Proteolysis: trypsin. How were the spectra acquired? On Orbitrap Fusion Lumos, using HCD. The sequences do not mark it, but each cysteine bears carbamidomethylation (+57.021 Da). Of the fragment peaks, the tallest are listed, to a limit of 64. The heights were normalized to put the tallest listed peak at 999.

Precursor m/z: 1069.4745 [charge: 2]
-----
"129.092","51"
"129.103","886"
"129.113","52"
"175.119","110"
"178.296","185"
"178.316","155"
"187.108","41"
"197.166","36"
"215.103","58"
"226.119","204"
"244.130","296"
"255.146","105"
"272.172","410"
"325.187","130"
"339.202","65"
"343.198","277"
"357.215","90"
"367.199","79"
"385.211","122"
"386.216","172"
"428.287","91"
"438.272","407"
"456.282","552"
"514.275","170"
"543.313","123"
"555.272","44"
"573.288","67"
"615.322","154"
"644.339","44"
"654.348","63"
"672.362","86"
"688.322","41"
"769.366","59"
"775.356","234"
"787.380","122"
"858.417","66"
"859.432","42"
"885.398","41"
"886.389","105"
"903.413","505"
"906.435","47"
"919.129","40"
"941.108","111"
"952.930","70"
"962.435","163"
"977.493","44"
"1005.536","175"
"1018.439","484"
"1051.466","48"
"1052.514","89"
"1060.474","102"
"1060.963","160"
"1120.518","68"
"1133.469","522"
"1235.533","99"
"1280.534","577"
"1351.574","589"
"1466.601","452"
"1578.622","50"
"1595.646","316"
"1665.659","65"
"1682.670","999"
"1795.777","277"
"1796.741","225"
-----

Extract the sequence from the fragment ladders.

With m/z 1069.4745 and charge 2+, the precursor has a neutral mass of 2136.934 Da.

From the C-terminus, the y series, with water plus one proton (19.018) as its origin:
y1 175.119: +156.101 = R
y2 272.172: +97.053 = P
y3 386.216: +114.044 = N
y ion 514.275: +128.059 = a gap that may be Q, or A + G (this step gives no order)
y ion 615.322: +101.047 = T
y ion 775.356: +160.034 = C(+57.02)
y ion 903.413: +128.057 = Q
y ion 1018.439: +115.026 = D
y ion 1133.469: +115.030 = D
y ion 1280.534: +147.065 = F
y ion 1351.574: +71.040 = A
y ion 1466.601: +115.027 = D
y ion 1595.646: +129.045 = E
y ion 1682.670: +87.024 = S
From the end of the y ladder to the whole peptide (MH+): 455.27 = residues not identified by this step

b ladder from the N-terminus, baseline proton = 1.007:
b2 215.103: +214.096 = a gap that may be D + V (this step gives no order)
b3 343.198: +128.095 = K
b4 456.282: +113.084 = L/I
b5 543.313: +87.031 = S
b6 672.362: +129.049 = E
b7 787.380: +115.018 = D
b8 858.417: +71.037 = A
b10 1120.518: +262.101 = a gap that may be D + F (this step gives no order)
b11 1235.533: +115.015 = D

These singly charged ions give only part of the sequence: {214.096}KLSEDAFDDQCT{128.059}NPR. L stands for leucine or isoleucine, which have the same mass.

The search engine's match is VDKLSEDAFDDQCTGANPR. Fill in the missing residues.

VD weighs 214.095, for the gap of 214.096.
GA weighs 128.059, for the gap of 128.059.
Total: 2136.938 Da calculated, 2136.934 Da from the precursor.

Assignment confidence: confident, 99%
Fragment matches: 1682.670 (y15); 1351.574 (y12); 1280.534 (y11); 456.282 (b4); 1133.469 (y10); 903.413 (y8); 1018.439 (y9); 1466.601 (y13); 272.172 (y2); 438.272 (b4-H2O); 1595.646 (y14); 244.130 (DK internal); 1795.777 (y16); 343.198 (b3); 775.356 (y7); 386.216 (y3); 514.275 (y5); 962.435 (y17^2+); 1060.963 (precursor-NH3^2+); 615.322 (y6); 325.187 (b3-H2O); 543.313 (b5); 787.380 (b7); 175.119 (y1); 255.146 (y2-NH3); 886.389 (y8-NH3); 1060.474 (precursor-H2O^2+); 1235.533 (b11); 428.287 (a4); 357.215 (DKL internal); 672.362 (b6); 1120.518 (b10); 858.417 (b8); 1665.659 (y15-NH3); 654.348 (b6-H2O); 769.366 (b7-H2O); 215.103 (b2); 129.113 (imm R); 1578.622 (y14-NH3); 187.108 (a2); 885.398 (y8-H2O)